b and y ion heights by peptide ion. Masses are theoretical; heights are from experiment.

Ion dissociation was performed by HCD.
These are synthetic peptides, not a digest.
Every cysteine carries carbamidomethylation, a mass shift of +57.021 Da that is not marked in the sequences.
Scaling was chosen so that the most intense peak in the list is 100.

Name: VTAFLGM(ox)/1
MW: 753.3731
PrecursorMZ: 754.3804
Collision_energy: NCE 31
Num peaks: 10
166.053 37 y1
201.123 22 b2
223.075 100 y2
272.160 37 b3
336.159 62 y3
419.229 47 b4
483.227 27 y4
532.313 13 b5
554.264 8 y5
655.312 6 y6

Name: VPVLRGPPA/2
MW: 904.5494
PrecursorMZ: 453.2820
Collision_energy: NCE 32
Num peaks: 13
187.108 5 y2
197.128 20 b2
284.160 4 y3
296.197 1 b3
341.182 3 y4
360.232 2 b7++
403.748 100 y8++
497.283 7 y5
565.382 1 b5
610.367 56 y6
622.404 3 b6
709.436 57 y7
806.488 39 y8

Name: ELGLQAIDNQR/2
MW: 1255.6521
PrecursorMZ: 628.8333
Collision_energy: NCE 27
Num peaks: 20
175.119 4 y1
243.134 13 b2
300.155 26 b3
303.178 4 y2
323.169 1 y5++
413.239 8 b4
417.220 17 y3
422.717 10 y7++
479.259 4 y8++
507.770 3 y9++
532.247 55 y4
541.298 5 b5
564.312 3 y10++
612.335 7 b6
645.331 51 y5
716.369 100 y6
725.419 2 b7
844.427 64 y7
957.511 6 y8
1014.533 33 y9

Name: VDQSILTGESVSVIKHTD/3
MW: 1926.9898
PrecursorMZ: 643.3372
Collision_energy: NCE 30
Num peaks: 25
134.045 30 y1
215.103 37 b2
235.092 12 y2
343.161 23 b3
372.151 23 y3
400.219 7 y7++
430.193 14 b4
493.269 16 y9++
500.246 30 y4
586.301 49 y11++
613.330 26 y5
636.825 65 y12++
693.367 100 y13++
712.399 12 y6
749.909 40 y14++
793.425 51 y15++
799.431 47 y7
814.430 7 b8
857.455 18 y16++
898.499 16 y8
914.968 28 y17++
985.531 21 y9
1171.595 28 y11
1272.643 21 y12
1385.727 5 y13

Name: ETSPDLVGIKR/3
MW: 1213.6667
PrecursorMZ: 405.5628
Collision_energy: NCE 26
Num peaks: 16
175.119 2 y1
231.098 2 b2
237.163 3 y4++
286.698 3 y5++
303.214 2 y2
343.240 7 y6++
400.753 19 y7++
416.298 2 y3
449.279 100 y8++
473.319 22 y4
492.795 48 y9++
543.319 3 y10++
572.388 12 y5
685.472 8 y6
800.499 8 y7
897.552 1 y8

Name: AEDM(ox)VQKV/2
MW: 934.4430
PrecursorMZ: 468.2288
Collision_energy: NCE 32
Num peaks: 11
118.086 31 y1
201.087 57 b2
246.181 100 y2
316.114 25 b3
374.240 26 y3
463.149 21 b4
473.308 18 y4
562.218 23 b5
620.344 20 y5
735.371 79 y6
864.413 16 y7

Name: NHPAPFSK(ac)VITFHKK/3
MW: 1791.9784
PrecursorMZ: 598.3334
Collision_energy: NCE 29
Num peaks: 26
147.113 12 y1
252.109 93 b2
259.130 2 b5++
275.208 10 y2
330.695 3 y5++
387.237 9 y6++
412.267 13 y3
420.199 14 b4
436.771 3 y7++
461.233 7 b8++
510.767 3 b9++
559.335 15 y4
565.340 8 y9++
660.383 46 y5
664.320 16 b6
687.401 63 y11++
722.919 6 y12++
751.352 13 b7
771.446 100 y13++
773.467 48 y6
872.535 29 y7
921.458 21 b8
1020.526 8 b9
1042.641 6 y8
1129.673 9 y9
1373.794 3 y11

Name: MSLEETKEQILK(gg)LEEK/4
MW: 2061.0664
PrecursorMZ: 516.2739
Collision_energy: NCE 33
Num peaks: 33
147.113 24 y1
219.080 34 b2
259.645 2 y4++
276.155 47 y2
332.164 5 b3
380.714 6 y5++
405.198 30 y3
437.256 21 y6++
461.206 7 b4
474.721 5 b8++
491.615 2 y11+++
493.798 2 y7++
518.282 86 y4
538.750 15 b9++
553.299 2 b13+++
590.249 4 b5
595.292 2 b10++
596.313 5 b14+++
615.339 5 y14+++
622.348 2 y9++
644.349 5 y15+++
686.396 18 y10++
736.920 32 y11++
760.420 100 y5
801.441 33 y12++
865.962 90 y13++
873.504 58 y6
948.434 6 b8
986.588 13 y7
1076.493 15 b9
1114.647 7 y8
1189.577 4 b10
1243.689 11 y9